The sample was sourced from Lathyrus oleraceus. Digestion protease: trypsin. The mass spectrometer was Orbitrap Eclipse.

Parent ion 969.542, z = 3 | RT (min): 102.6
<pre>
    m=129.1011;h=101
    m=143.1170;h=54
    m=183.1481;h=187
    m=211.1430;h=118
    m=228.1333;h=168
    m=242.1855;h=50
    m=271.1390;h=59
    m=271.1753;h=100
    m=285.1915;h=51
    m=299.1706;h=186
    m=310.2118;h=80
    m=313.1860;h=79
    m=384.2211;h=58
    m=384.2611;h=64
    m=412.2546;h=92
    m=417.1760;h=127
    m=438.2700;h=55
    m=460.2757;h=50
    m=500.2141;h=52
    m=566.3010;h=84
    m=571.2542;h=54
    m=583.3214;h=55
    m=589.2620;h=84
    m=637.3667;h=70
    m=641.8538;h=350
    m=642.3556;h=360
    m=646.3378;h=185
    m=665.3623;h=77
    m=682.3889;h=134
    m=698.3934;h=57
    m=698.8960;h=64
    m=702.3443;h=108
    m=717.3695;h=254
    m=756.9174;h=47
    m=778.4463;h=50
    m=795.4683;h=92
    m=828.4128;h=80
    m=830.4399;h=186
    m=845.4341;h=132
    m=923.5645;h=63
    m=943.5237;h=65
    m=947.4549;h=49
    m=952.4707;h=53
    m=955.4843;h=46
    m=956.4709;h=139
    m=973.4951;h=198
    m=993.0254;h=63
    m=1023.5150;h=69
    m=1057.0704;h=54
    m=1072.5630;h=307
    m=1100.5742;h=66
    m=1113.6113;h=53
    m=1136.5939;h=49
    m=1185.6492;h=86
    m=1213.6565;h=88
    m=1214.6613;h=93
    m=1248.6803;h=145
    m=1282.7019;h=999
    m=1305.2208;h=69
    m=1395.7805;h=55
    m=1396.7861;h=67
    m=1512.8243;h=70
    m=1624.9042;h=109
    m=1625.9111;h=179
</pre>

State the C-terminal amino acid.
Residue: lysine (K).

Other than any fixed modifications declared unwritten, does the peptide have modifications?
No modification to report.

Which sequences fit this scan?
VAGAIGNVLKPGFDTALPIVQQAGEEALK - 0.99

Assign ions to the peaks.
460.28 y4
646.34 y6 +GE
717.37 y7 +A
845.43 y8 +Q
973.50 y9 +Q
1072.56 y10 +V
1185.65 y11 +I
1282.70 y12 +P
641.85 y12²⁺
1395.78 y13 +L
698.39 y13²⁺
228.13 b3 +VAG
299.17 b4 +A
412.25 b5 +I
583.32 b7 +GN
682.39 b8 +V
795.47 b9 +L
923.56 b10 +K
1624.90 b17
129.10 y1-H2O
242.19 y2-H2O
828.41 y8-NH3
955.48 y9-H2O
956.47 y9-NH3
665.36 b8-NH3
778.45 b9-NH3
143.12 a2
271.18 a4
384.26 a5
183.15 LP-CO internal
211.14 LP internal
271.14 GNV internal
310.21 PIV internal
313.19 AGAI internal
384.22 IGNV internal
417.18 PGFD internal
438.27 PIVQ internal
589.26 PGFDTA internal
637.37 PIVQQA internal
642.36 y12²⁺ 13C
698.90 y13²⁺ 13C
1396.79 y13 13C
1625.91 b17 13C